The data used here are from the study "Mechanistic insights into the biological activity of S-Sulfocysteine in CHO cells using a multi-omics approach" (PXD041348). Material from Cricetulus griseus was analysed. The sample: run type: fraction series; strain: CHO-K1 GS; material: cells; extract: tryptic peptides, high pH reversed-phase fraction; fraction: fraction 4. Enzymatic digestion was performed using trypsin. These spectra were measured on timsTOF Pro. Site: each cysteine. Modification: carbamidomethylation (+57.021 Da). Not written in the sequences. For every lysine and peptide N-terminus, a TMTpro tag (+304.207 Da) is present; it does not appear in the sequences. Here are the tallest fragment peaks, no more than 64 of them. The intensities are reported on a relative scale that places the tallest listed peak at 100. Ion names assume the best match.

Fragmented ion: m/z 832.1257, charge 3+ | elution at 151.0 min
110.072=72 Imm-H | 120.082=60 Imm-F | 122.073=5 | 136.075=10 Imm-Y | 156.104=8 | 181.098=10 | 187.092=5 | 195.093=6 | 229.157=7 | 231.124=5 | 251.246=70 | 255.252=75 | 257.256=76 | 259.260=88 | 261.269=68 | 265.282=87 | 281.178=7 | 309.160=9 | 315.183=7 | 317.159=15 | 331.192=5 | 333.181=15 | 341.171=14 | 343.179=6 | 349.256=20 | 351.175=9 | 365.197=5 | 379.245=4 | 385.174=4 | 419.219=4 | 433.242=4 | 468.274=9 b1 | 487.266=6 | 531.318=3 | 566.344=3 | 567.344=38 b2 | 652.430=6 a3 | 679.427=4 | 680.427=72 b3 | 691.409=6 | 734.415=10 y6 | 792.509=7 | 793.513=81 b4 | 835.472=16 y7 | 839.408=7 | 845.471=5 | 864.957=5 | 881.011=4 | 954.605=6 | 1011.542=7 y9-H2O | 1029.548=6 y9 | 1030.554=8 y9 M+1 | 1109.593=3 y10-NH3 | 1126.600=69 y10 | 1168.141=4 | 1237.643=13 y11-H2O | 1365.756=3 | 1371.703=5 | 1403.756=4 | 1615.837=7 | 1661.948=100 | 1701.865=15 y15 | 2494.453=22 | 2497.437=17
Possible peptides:
1. YVIIPTTFEPGHTGEFLLR - 90%
Modifications: only the fixed ones | Molecular formula: C112[13C]7H181N25[15N]2O31 | Calculated mass: 2493.3592 Da | Matched intensity: 37% | Backbone bonds with an ion: 8 of 18 | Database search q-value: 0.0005 | Taxon: Cricetulus griseus | Measured neutral mass: 2493.355 Da